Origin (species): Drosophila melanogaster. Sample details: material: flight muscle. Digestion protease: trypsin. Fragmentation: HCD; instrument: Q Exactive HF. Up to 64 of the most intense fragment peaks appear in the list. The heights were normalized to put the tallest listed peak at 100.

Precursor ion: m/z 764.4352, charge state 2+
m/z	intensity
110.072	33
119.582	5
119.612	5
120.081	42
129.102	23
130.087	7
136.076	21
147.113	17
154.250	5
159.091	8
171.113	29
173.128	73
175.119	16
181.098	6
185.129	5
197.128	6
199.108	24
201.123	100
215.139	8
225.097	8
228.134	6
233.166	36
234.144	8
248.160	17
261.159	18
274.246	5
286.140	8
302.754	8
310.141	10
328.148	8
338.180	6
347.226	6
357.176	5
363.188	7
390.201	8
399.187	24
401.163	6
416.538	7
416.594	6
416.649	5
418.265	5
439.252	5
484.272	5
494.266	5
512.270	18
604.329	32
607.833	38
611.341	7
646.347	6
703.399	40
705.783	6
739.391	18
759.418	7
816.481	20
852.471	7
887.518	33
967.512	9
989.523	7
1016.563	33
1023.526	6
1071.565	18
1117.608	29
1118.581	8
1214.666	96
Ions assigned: {"129.102": "y1-H2O", "130.087": "y1-NH3", "147.113": "y1", "171.113": "internal-PT-CO", "173.128": "a2", "181.098": "internal-PT-H2O", "185.129": "internal-AI", "199.108": "internal-PT", "201.123": "b2", "228.134": "internal-VQ", "248.160": "y2", "310.141": "internal-PTE-H2O", "328.148": "internal-PTE", "357.176": "internal-QLD", "363.188": "y3", "399.187": "internal-PTEA", "512.270": "internal-PTEAI", "604.329": "y5", "607.833": "y11^2", "611.341": "internal-PTEAIV", "703.399": "y6", "816.481": "y7", "887.518": "y8", "1016.563": "y9", "1117.608": "y10", "1214.666": "y11"}
Candidate: SLIPTEAIVQLDTK
Conf.: high
Modifications: none | Theoretical neutral mass: 1526.8556 Da | Error: +0.2 ppm | Intensity explained: 64% | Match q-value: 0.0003 | Protein match: Fatty acid synthase (FASN1, B7Z001) | Peptide ends: one end was not made by the enzyme | Order not shown by the fragments: S1-L2, Q10-L11